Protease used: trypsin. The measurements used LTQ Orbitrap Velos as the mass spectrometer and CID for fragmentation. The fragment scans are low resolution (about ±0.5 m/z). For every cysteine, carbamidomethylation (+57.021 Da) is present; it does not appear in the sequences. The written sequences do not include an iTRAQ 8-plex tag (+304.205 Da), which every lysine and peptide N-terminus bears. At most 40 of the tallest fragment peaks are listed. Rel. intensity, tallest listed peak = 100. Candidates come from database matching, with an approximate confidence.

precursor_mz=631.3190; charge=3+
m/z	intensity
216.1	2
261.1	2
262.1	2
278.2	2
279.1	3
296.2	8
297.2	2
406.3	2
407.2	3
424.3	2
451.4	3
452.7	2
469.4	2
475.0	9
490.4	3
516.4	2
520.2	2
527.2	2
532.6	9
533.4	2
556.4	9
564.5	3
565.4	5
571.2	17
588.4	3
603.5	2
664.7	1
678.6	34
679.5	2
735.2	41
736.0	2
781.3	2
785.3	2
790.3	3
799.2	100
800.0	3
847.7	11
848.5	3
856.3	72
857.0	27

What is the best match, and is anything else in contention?
1) YRGPGIYEDLQNY (almost certain, 99%)

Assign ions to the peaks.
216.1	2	n/a
261.1	2	n/a
262.1	2	n/a
278.2	2	n/a
279.1	3	y2-NH3
296.2	8	y2
297.2	2	n/a
406.3	2	n/a
407.2	3	y3-NH3
424.3	2	n/a
451.4	3	n/a
452.7	2	n/a
469.4	2	n/a
475.0	9	b6++
490.4	3	n/a
516.4	2	n/a
520.2	2	n/a
527.2	2	n/a
532.6	9	n/a
533.4	2	n/a
556.4	9	b7++
564.5	3	n/a
565.4	5	n/a
571.2	17	n/a
588.4	3	n/a
603.5	2	n/a
664.7	1	n/a
678.6	34	b9++
679.5	2	n/a
735.2	41	b10++
736.0	2	n/a
781.3	2	n/a
785.3	2	n/a
790.3	3	n/a
799.2	100	b11++
800.0	3	n/a
847.7	11	n/a
848.5	3	n/a
856.3	72	b12++
857.0	27	n/a

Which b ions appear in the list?
b6, b7, b9, b10, b11 and b12.

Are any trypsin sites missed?
1, namely after R2.

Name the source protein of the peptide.
Thioredoxin-related transmembrane protein 4 (Tmx4, G3V912, Rattus norvegicus), residues 120 to 132.